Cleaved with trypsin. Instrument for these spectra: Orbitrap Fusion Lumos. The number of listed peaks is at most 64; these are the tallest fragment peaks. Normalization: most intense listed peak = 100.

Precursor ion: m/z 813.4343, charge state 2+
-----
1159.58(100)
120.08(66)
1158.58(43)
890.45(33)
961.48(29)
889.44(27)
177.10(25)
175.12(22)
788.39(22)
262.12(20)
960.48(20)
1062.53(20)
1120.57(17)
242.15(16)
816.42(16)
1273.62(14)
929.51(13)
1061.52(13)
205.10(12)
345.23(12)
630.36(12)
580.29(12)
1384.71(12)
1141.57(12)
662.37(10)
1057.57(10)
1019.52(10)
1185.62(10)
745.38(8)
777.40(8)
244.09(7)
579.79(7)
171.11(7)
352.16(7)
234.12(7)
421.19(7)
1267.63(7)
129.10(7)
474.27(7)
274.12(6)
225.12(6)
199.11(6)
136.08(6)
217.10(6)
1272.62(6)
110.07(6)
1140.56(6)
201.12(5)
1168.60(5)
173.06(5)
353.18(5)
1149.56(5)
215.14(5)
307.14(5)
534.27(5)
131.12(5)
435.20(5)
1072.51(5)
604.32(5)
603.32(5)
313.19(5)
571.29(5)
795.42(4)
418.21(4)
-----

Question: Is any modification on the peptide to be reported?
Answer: No.

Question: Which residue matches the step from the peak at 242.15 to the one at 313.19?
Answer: The gap amounts to 71.04; the matching residue is alanine (A) at residue mass 71.04.

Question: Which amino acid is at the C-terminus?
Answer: Arginine, written R.

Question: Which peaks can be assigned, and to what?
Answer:
  175.12 y1 +R
  418.21 y3 +NE
  630.36 y5 +VI
  745.38 y6 +D
  816.42 y7 +A
  929.51 y8 +L
  1057.57 y9 +Q
  1185.62 y10 +Q
  1384.71 y12 +AQ
  242.15 b2 +LQ
  313.19 b3 +A
  1168.60 y10-NH3
  225.12 b2-NH3

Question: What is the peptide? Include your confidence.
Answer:
1. LQAQQQLADVINER	99%

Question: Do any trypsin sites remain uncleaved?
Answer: No missed sites.

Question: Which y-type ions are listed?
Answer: y1, y3, y5, y6, y7, y8, y9, y10 and y12.

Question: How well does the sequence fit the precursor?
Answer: m/z (calc) = 813.4339; error = +0.5 ppm.

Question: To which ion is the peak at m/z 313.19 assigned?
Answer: The ion at m/z 313.19 is b3, corresponding to the first 3 residues (LQA), charge 1+.